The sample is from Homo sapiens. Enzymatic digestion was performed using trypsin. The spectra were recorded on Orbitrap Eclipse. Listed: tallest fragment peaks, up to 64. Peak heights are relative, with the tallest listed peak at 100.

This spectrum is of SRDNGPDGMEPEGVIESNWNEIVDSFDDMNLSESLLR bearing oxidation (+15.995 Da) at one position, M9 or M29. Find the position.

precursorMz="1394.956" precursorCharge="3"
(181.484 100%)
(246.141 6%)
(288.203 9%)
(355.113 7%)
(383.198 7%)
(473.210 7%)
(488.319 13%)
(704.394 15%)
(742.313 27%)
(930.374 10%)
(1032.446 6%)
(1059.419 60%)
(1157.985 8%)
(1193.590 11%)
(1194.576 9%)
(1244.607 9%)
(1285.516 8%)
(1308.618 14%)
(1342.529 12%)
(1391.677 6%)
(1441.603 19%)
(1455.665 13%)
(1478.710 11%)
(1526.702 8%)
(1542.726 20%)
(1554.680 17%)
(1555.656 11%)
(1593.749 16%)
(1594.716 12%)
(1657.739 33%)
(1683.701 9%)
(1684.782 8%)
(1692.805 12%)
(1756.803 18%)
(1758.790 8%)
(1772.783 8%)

The modification is on M29: SRDNGPDGMEPEGVIESNWNEIVDSFDDM(ox)NLSESLLR. A fit to b10 at 1059.419, y13 at 1542.726 and y14 at 1657.739 is obtained with M29 and not with M9.

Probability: 0.99
Ions assigned: y2 at 288.203, b4 at 473.210, y4 at 488.319, y6 at 704.394, b7 at 742.313, b9 at 930.374, b10 at 1059.419, y10 at 1193.590, y11-64 at 1244.607, b12 at 1285.516, y11 at 1308.618, b13 at 1342.529, y12-64 at 1391.677, b14 at 1441.603, y12 at 1455.665, y13-64 at 1478.710, a15 at 1526.702, y13 at 1542.726, b15 at 1554.680, y14-64 at 1593.749, y14 at 1657.739, y15-64 at 1692.805, y15 at 1756.803